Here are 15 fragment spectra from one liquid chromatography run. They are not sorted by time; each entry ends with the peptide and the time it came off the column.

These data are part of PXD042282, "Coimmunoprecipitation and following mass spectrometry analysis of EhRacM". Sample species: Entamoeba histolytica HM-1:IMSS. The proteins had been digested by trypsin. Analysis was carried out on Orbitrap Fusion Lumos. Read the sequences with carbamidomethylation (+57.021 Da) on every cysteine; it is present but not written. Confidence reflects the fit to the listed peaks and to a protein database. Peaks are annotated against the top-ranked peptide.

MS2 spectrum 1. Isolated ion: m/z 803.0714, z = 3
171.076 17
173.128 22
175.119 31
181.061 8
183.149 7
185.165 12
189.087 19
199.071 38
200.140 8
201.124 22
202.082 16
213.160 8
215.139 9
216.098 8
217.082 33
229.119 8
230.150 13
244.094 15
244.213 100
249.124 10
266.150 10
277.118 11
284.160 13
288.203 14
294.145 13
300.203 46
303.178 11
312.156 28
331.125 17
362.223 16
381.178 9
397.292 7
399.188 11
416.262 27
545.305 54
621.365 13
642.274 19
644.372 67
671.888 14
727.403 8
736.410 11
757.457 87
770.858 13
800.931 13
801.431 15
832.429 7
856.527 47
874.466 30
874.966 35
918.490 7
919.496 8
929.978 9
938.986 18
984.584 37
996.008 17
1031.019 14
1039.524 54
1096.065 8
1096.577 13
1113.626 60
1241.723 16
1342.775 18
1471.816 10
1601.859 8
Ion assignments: 175.119 is y1 +R, 303.178 is y2 +Q, 416.262 is y3 +L, 545.305 is y4 +E, 644.372 is y5 +V, 757.457 is y6 +L, 856.527 is y7 +V, 984.584 is y8 +Q, 1113.626 is y9 +E, 1241.723 is y10 +K, 621.365 is y10^2+, 1342.775 is y11 +T, 671.888 is y11^2+, 1471.816 is y12 +E, 736.410 is y12^2+, 800.931 is y13^2+ +E, 874.466 is y14^2+ +F, 938.986 is y15^2+ +E, 996.008 is y16^2+ +N, 1039.524 is y17^2+ +S, 1096.065 is y18^2+ +I, 217.082 is b2 +ES, 727.403 is y12-18^2+, 929.978 is y15-18^2+, 1031.019 is y17-17^2+, 199.071 is b2-18, 312.156 is b3-18, 399.188 is b4-18, 642.274 is b6-18, 189.087 is a2, 173.128 is SI-28 internal, 185.165 is VL-28 internal, 201.124 is SI internal, 202.082 is SN internal, 213.160 is VL internal, 216.098 is NE-28 internal, 229.119 is VE internal, 230.150 is TK internal, 244.094 is NE internal, 249.124 is EF-28 internal, 277.118 is EF internal, 331.125 is SNE internal, 801.431 is y13^2+ 13C, 874.966 is y14^2+ 13C
Top hit: ESISNEFEETKEQVLVELQR
Chance of being right: 0.99
RT: 78.2 min

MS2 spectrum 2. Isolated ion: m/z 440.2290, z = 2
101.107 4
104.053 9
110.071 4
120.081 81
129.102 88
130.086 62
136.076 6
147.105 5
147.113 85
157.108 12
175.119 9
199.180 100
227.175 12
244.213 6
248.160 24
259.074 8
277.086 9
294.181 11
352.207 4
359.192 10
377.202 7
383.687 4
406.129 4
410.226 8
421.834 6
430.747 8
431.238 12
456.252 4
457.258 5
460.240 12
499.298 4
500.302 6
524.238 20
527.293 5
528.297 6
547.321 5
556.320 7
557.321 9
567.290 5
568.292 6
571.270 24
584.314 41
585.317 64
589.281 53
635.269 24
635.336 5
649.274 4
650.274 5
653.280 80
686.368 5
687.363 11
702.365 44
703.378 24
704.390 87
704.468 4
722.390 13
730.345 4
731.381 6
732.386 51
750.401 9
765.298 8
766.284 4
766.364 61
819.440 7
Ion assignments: 147.113 is y1 +K, 248.160 is y2 +T, 377.202 is y3 +E, 524.238 is y4 +M(ox), 653.280 is y5 +E, 766.364 is y6 +I, 383.687 is y6^2+, 227.175 is b2 +II, 129.102 is y1-18, 130.086 is y1-17, 359.192 is y3-18, 460.240 is y4-64, 589.281 is y5-64, 635.269 is y5-18, 702.365 is y6-64, 199.180 is a2, 406.129 is EM(ox)E internal, 101.107 is immonium K, 104.053 is immonium M
Top hit: IIEM(ox)ETK
Chance of being right: 0.90
Also possible: LLEM(ox)ETK, probability 0.05
The I/L forms fit the peaks equally well.
Likely co-fragmented peptide: RPTTAGFK, 2+, precursor 439.25. Ions: 294.181 is y2, 456.252 is b4, 527.293 is b5, 584.314 is b6, 731.381 is b7
RT: 21.0 min

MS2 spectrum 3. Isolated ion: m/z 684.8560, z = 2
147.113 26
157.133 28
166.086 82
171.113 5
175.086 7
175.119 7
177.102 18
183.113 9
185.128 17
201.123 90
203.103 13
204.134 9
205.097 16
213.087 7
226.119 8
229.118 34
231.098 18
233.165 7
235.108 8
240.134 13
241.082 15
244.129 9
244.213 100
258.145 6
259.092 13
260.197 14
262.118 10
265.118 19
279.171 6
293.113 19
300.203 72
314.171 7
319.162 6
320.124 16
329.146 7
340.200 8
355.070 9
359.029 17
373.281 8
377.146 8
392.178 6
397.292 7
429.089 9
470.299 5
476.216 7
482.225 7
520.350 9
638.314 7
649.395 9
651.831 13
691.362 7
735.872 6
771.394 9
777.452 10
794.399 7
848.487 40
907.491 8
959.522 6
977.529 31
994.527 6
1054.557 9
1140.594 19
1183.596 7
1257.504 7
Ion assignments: 147.113 is y1 +K, 260.197 is y2 +L, 373.281 is y3 +I, 520.350 is y4 +F, 649.395 is y5 +E, 777.452 is y6 +Q, 848.487 is y7 +A, 977.529 is y8 +E, 1140.594 is y9 +Y, 229.118 is b2 +DL, 392.178 is b3 +Y, 959.522 is y8-18, 201.123 is a2, 329.146 is EAQ internal, 476.216 is AQEF internal
Top hit: DLYEAQEFILK
Chance of being right: 0.99
RT: 73.5 min

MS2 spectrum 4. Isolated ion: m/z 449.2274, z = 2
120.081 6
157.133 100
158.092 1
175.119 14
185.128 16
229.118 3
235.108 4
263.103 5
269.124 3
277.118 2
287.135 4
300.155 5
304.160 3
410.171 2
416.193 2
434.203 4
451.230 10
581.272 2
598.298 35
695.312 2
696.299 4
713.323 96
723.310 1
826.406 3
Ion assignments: 175.119 is y1 +R, 304.160 is y2 +E, 451.230 is y3 +F, 598.298 is y4 +F, 713.323 is y5 +D, 826.406 is y6 +I, 185.128 is b2 +AI, 300.155 is b3 +D, 158.092 is y1-17, 287.135 is y2-17, 434.203 is y3-17, 581.272 is y4-17, 695.312 is y5-18, 696.299 is y5-17, 157.133 is a2, 229.118 is ID internal, 235.108 is DF-28 internal, 263.103 is DF internal, 277.118 is FE internal, 410.171 is DFF internal, 120.081 is immonium F
Top hit: AIDFFER
Chance of being right: 0.99
RT: 62.5 min

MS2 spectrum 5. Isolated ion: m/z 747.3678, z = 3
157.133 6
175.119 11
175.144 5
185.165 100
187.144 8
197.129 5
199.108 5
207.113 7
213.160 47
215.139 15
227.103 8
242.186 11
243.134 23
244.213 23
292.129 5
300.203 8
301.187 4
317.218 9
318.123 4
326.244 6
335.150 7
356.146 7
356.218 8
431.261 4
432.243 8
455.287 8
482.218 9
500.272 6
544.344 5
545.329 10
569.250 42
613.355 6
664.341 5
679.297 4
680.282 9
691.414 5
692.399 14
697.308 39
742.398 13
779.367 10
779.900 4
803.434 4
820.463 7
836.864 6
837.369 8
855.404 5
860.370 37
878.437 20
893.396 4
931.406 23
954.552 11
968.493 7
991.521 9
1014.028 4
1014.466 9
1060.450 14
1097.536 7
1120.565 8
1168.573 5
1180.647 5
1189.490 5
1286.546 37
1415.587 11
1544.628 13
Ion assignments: 175.119 is y1 +R, 335.150 is y2 +C, 482.218 is y3 +F, 569.250 is y4 +S, 697.308 is y5 +Q, 860.370 is y6 +Y, 931.406 is y7 +A, 1060.450 is y8 +E, 1189.490 is y9 +E, 1286.546 is y10 +P, 1415.587 is y11 +E, 1544.628 is y12 +E, 836.864 is y13^2+ +K, 1014.466 is y16^2+ +LEL, 213.160 is b2 +VI, 326.244 is b3 +L, 455.287 is b4 +E, 954.552 is b8, 1180.647 is b10 +PE, 318.123 is y2-17, 679.297 is y5-18, 680.282 is y5-17, 185.165 is a2, 199.108 is EP-28 internal, 215.139 is LE-28 internal, 227.103 is EP internal, 242.186 is LK internal, 243.134 is LE internal, 292.129 is YQ internal, 356.146 is EEP internal, 356.218 is ILE internal, 500.272 is ELKE internal, 837.369 is y13^2+ 13C
Top hit: VILELKEEPEEAYQSFCR
Chance of being right: 0.99
RT: 66.2 min

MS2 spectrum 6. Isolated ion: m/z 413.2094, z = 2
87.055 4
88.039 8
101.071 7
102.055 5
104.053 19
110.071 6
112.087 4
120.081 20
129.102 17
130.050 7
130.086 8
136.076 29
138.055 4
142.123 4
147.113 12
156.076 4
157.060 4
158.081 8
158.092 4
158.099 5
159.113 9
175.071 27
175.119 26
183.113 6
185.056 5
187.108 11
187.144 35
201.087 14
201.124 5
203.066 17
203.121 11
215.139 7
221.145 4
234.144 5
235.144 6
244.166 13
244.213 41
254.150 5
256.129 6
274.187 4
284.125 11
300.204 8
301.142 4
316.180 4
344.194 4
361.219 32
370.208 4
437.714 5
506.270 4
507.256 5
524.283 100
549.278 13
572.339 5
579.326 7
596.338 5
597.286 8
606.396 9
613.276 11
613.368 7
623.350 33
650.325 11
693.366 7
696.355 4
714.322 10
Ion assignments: 175.119 is y1 +R, 274.187 is y2 +V, 361.219 is y3 +S, 524.283 is y4 +Y, 623.350 is y5 +V, 203.066 is b2 +DS, 158.092 is y1-17, 344.194 is y3-17, 506.270 is y4-18, 507.256 is y4-17, 185.056 is b2-18, 284.125 is b3-18, 88.039 is a1, 175.071 is a2, 159.113 is SV-28 internal, 187.108 is SV internal, 112.087 is immonium R-17, 136.076 is immonium Y
Top hit: DSVYSVR
Chance of being right: 0.99
RT: 33.5 min

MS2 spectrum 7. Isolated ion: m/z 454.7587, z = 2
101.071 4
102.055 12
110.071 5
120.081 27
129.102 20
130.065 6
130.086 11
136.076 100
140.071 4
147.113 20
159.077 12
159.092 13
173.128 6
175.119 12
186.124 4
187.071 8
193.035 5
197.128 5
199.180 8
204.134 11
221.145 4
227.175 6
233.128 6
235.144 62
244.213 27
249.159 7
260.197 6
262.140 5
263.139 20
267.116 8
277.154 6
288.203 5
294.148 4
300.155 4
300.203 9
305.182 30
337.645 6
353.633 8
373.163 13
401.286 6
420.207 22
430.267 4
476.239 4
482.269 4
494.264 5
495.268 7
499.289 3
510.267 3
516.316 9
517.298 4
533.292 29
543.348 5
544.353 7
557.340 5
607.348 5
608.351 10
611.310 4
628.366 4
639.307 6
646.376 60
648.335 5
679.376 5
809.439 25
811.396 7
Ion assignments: 147.113 is y1 +K, 204.134 is y2 +G, 305.182 is y3 +T, 420.207 is y4 +D, 533.292 is y5 +L, 646.376 is y6 +L, 809.439 is y7 +Y, 263.139 is b2 +VY, 129.102 is y1-18, 130.086 is y1-17, 186.124 is y2-18, 628.366 is y6-18, 235.144 is a2, 159.077 is TG internal, 199.180 is LL-28 internal, 227.175 is LL internal, 249.159 is YL-28 internal, 277.154 is YL internal, 136.076 is immonium Y
Top hit: VYLLDTGK
Chance of being right: 0.99
RT: 50.5 min

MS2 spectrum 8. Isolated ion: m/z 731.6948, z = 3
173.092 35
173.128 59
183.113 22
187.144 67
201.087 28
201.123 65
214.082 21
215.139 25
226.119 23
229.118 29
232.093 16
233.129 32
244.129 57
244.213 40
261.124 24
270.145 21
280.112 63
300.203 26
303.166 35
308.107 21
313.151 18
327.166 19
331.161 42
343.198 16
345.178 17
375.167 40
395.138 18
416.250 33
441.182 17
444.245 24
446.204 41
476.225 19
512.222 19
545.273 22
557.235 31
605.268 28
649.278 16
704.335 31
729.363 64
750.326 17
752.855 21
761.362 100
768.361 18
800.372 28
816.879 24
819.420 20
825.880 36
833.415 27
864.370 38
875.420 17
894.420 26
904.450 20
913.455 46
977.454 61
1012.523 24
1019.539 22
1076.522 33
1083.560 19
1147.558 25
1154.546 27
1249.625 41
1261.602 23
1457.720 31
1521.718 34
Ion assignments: 441.182 is y3 +M(ox)M(ox)K, 512.222 is y4 +A, 649.278 is y5 +H, 750.326 is y6 +T, 864.370 is y7 +N, 977.454 is y8 +L, 1076.522 is y9 +V, 1147.558 is y10 +A, 1261.602 is y11 +N, 1521.718 is y13 +PY, 761.362 is y13^2+, 825.880 is y14^2+ +E, 875.420 is y15^2+ +V, 201.123 is b2 +LS, 345.178 is b4 +SG, 444.245 is b5 +V, 800.372 is y7-64, 913.455 is y8-64, 1012.523 is y9-64, 1083.560 is y10-64, 1457.720 is y13-64, 729.363 is y13-64^2+, 752.855 is y13-17^2+, 816.879 is y14-18^2+, 183.113 is b2-18, 270.145 is b3-18, 327.166 is b4-18, 173.128 is a2, 416.250 is a5, 214.082 is SSG-18 internal, 226.119 is SGV-18 internal, 232.093 is SSG internal, 244.129 is SGV internal, 331.161 is SSGV internal, 343.198 is SGVV internal, 375.167 is PYN internal, 446.204 is PYNA internal, 545.273 is PYNAV internal
Top hit: LSSGVVEPYNAVLNTHAM(ox)M(ox)K
Chance of being right: 0.99
RT: 56.0 min

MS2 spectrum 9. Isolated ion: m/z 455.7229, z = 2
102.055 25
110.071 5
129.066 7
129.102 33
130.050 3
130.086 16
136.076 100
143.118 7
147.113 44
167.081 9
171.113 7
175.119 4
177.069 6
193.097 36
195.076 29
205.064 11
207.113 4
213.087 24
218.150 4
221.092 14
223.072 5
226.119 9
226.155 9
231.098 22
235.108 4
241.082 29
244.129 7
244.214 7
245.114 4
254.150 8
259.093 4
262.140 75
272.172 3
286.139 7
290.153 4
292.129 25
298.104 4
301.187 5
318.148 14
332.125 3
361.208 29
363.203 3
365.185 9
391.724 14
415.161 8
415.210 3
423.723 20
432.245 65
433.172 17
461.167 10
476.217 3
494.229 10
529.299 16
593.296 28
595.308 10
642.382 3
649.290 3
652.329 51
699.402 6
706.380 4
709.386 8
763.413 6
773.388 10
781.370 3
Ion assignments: 147.113 is y1 +K, 218.150 is y2 +A, 365.185 is y3 +M(ox), 494.229 is y4 +E, 593.296 is y5 +V, 706.380 is y6 +I, 205.064 is b2 +M(ox)G, 318.148 is b3 +I, 129.102 is y1-18, 130.086 is y1-17, 301.187 is y3-64, 476.217 is y4-18, 529.299 is y5-64, 642.382 is y6-64, 699.402 is y7-64, 254.150 is b3-64, 177.069 is a2, 290.153 is a3, 423.723 is precursor-64^2+, 102.055 is immonium E
Top hit: M(ox)GIVEM(ox)AK
Chance of being right: 0.99
Likely co-fragmented peptide: EEGYAVDK, 2+, precursor 455.71. Ions: 259.093 is b2, 262.140 is y2, 361.208 is y3, 432.245 is y4, 595.308 is y5, 652.329 is y6, 781.370 is y7
RT: 25.4 min

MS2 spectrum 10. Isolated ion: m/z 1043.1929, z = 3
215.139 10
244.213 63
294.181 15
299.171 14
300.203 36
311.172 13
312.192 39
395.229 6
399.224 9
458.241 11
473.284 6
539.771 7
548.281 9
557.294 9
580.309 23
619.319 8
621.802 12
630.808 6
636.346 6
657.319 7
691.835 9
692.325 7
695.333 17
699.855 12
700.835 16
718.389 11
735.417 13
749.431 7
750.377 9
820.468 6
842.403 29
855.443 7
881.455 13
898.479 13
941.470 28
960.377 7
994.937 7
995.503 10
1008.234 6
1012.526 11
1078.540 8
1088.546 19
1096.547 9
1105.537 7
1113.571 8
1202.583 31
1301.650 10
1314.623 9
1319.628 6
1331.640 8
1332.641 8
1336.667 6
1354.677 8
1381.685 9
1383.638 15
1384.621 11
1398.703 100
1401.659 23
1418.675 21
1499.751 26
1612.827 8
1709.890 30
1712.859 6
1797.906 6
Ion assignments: 294.181 is y2 +FK, 395.229 is y3 +T, 580.309 is y5 +AN, 695.333 is y6 +D, 842.403 is y7 +F, 941.470 is y8 +V, 1088.546 is y9 +F, 1202.583 is y10 +N, 1301.650 is y11 +V, 1398.703 is y12 +P, 699.855 is y12^2+, 1499.751 is y13 +T, 750.377 is y13^2+, 1612.827 is y14 +L, 1709.890 is y15 +P, 855.443 is y15^2+, 299.171 is b3 +QGI, 636.346 is b6 +ISH, 735.417 is b7 +V, 898.479 is b8 +Y, 1012.526 is b9 +N, 1113.571 is b10 +T, 630.808 is b11^2+ +M(ox), 1331.640 is b12 +A, 1418.675 is b13 +S, 1381.685 is y12-17, 619.319 is b6-17, 718.389 is b7-17, 881.455 is b8-17, 995.503 is b9-17, 1096.547 is b10-17, 548.281 is b10-18^2+, 621.802 is b11-18^2+, 1314.623 is b12-17, 657.319 is b12-18^2+, 1354.677 is b13-64, 1401.659 is b13-17, 700.835 is b13-18^2+, 215.139 is LT internal, 311.172 is PVN internal, 312.192 is PLT internal, 399.224 is SPLT internal, 458.241 is PVNF internal, 1332.641 is b12 13C
Top hit: QGIISHVYNTM(ox)ASPLTPVNFVFDANTFK
Chance of being right: 0.99
RT: 83.8 min

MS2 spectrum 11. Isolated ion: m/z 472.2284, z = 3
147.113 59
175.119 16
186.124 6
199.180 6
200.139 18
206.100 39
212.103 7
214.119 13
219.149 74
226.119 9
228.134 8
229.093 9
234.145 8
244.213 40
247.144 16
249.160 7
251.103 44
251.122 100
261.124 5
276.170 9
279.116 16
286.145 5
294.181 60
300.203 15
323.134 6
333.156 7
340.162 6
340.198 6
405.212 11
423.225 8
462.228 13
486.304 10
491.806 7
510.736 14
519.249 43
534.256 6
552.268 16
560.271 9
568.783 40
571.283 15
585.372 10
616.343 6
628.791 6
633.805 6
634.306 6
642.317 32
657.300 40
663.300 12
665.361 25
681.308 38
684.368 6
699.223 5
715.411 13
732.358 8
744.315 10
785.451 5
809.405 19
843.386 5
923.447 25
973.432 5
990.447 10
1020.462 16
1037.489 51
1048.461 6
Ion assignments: 147.113 is y1 +K, 294.181 is y2 +F, 423.225 is y3 +E, 552.268 is y4 +E, 681.308 is y5 +E, 809.405 is y6 +K, 923.447 is y7 +N, 462.228 is y7^2+, 1037.489 is y8 +N, 519.249 is y8^2+, 568.783 is y9^2+ +V, 642.317 is y10^2+ +F, 279.116 is b2 +MF, 276.170 is y2-18, 405.212 is y3-18, 534.256 is y4-18, 663.300 is y5-18, 1020.462 is y8-17, 510.736 is y8-17^2+, 560.271 is y9-17^2+, 633.805 is y10-17^2+, 251.122 is a2, 186.124 is VN-28 internal, 214.119 is VN internal, 219.149 is FV-28 internal, 229.093 is NN internal, 247.144 is FV internal, 634.306 is y10-17^2+ 13C
Top hit: MFVNNKEEEFK
Chance of being right: 0.99
RT: 42.0 min

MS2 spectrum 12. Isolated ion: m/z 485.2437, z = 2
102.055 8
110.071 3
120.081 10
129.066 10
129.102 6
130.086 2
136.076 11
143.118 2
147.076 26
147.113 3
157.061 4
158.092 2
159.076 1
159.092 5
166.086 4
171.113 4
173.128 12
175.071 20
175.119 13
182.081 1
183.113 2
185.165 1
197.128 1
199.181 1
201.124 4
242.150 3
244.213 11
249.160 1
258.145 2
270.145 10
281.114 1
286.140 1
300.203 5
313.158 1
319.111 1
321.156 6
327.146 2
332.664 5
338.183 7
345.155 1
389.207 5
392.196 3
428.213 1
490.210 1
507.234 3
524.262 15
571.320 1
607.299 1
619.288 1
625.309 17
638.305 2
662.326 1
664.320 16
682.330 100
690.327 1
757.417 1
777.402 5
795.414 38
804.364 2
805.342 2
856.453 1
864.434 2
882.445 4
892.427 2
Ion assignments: 175.119 is y1 +R, 338.183 is y2 +Y, 524.262 is y3 +W, 625.309 is y4 +T, 313.158 is y4^2+, 682.330 is y5 +G, 795.414 is y6 +L, 882.445 is y7 +S, 175.071 is b2 +SS, 158.092 is y1-17, 321.156 is y2-17, 507.234 is y3-17, 607.299 is y4-18, 664.320 is y5-18, 332.664 is y5-18^2+, 777.402 is y6-18, 389.207 is y6-18^2+, 864.434 is y7-18, 157.061 is b2-18, 270.145 is b3-18, 428.213 is b5-18, 147.076 is a2, 143.118 is LG-28 internal, 159.076 is GT internal, 171.113 is LG internal, 173.128 is SL-28 internal, 183.113 is SL-18 internal, 201.124 is SL internal, 258.145 is SLG internal, 327.146 is GTW-18 internal, 345.155 is GTW internal, 136.076 is immonium Y, 159.092 is immonium W
Top hit: SSLGTWYR
Chance of being right: 0.99
RT: 52.4 min

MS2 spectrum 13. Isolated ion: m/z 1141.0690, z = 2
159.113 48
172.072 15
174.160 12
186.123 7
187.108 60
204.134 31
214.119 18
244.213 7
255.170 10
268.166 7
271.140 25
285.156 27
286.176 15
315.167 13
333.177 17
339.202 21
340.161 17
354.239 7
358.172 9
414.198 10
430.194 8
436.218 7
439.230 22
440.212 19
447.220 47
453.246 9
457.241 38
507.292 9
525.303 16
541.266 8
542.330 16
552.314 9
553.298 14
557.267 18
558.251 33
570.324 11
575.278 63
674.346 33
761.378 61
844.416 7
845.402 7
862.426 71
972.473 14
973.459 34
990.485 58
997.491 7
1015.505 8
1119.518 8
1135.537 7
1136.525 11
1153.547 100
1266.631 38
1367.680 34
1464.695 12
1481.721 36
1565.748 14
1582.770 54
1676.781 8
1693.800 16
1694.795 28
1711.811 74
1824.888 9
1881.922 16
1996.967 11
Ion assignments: 204.134 is y2 +GK, 333.177 is y3 +E, 447.220 is y4 +N, 575.278 is y5 +Q, 674.346 is y6 +V, 761.378 is y7 +S, 862.426 is y8 +T, 990.485 is y9 +Q, 1153.547 is y10 +Y, 1266.631 is y11 +L, 1367.680 is y12 +T, 1481.721 is y13 +N, 1582.770 is y14 +T, 1711.811 is y15 +E, 1824.888 is y16 +I, 1881.922 is y17 +G, 187.108 is b2 +SV, 286.176 is b3 +V, 457.241 is b5 +NG, 570.324 is b6 +I, 1015.505 is b10, 186.123 is y2-18, 315.167 is y3-18, 430.194 is y4-17, 557.267 is y5-18, 558.251 is y5-17, 844.416 is y8-18, 845.402 is y8-17, 972.473 is y9-18, 973.459 is y9-17, 1135.537 is y10-18, 1136.525 is y10-17, 1464.695 is y13-17, 1565.748 is y14-17, 1693.800 is y15-18, 1694.795 is y15-17, 268.166 is b3-18, 439.230 is b5-18, 440.212 is b5-17, 552.314 is b6-18, 553.298 is b6-17, 997.491 is b10-18, 159.113 is a2, 542.330 is a6, 172.072 is NG internal, 214.119 is VN internal, 271.140 is VNG internal, 285.156 is NGI internal, 414.198 is NGIE internal
Top hit: SVVNGIETNTLYQTSVQNEGK
Chance of being right: 0.99
RT: 59.8 min

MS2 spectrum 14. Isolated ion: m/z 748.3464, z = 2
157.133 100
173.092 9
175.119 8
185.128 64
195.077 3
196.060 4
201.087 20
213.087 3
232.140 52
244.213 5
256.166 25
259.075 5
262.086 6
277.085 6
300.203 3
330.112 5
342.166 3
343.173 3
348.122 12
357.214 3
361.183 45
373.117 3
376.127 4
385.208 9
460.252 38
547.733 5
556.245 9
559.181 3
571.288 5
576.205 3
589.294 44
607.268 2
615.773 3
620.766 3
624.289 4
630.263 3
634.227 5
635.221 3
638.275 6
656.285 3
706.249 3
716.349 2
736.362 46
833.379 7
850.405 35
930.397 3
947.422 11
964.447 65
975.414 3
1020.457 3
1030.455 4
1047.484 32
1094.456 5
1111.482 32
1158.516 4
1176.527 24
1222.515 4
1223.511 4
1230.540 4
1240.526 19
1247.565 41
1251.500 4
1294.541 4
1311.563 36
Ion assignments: 175.119 is y1 +R, 232.140 is y2 +G, 361.183 is y3 +E, 460.252 is y4 +V, 589.294 is y5 +E, 736.362 is y6 +F, 850.405 is y7 +N, 964.447 is y8 +N, 1111.482 is y9 +M(ox), 556.245 is y9^2+, 1240.526 is y10 +E, 620.766 is y10^2+, 1311.563 is y11 +A, 656.285 is y11^2+, 185.128 is b2 +AI, 256.166 is b3 +A, 385.208 is b4 +E, 343.173 is y3-18, 571.288 is y5-18, 833.379 is y7-17, 947.422 is y8-17, 1047.484 is y9-64, 1094.456 is y9-17, 547.733 is y9-17^2+, 1176.527 is y10-64, 1222.515 is y10-18, 1247.565 is y11-64, 1294.541 is y11-17, 624.289 is y11-64^2+, 157.133 is a2, 357.214 is a4, 716.349 is precursor-64^2+, 173.092 is AE-28 internal, 201.087 is AE internal, 259.075 is EM(ox)-18 internal, 262.086 is M(ox)N internal, 277.085 is EM(ox) internal, 330.112 is AEM(ox)-18 internal, 348.122 is AEM(ox) internal, 376.127 is M(ox)NN internal, 1223.511 is y10-18 13C
Top hit: AIAEM(ox)NNFEVEGR
Chance of being right: 0.99
RT: 45.4 min

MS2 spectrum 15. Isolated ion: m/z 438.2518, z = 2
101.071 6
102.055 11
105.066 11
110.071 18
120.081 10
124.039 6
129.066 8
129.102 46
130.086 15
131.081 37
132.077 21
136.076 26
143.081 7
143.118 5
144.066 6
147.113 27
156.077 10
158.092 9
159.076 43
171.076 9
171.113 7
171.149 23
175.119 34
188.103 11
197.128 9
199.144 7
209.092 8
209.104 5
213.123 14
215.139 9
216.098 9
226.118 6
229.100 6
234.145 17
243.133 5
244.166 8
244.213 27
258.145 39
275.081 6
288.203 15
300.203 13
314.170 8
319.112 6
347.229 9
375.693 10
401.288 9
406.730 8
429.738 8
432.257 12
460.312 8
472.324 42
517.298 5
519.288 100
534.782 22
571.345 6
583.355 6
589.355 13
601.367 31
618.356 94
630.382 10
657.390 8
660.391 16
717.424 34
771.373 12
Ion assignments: 175.119 is y1 +R, 432.257 is y4 +SLG, 519.288 is y5 +S, 618.356 is y6 +V, 717.424 is y7 +V, 159.076 is b2 +SA, 258.145 is b3 +V, 158.092 is y1-17, 131.081 is a2, 429.738 is precursor-17^2+
Top hit: SAVVSSLGR
Chance of being right: 0.99
RT: 35.1 min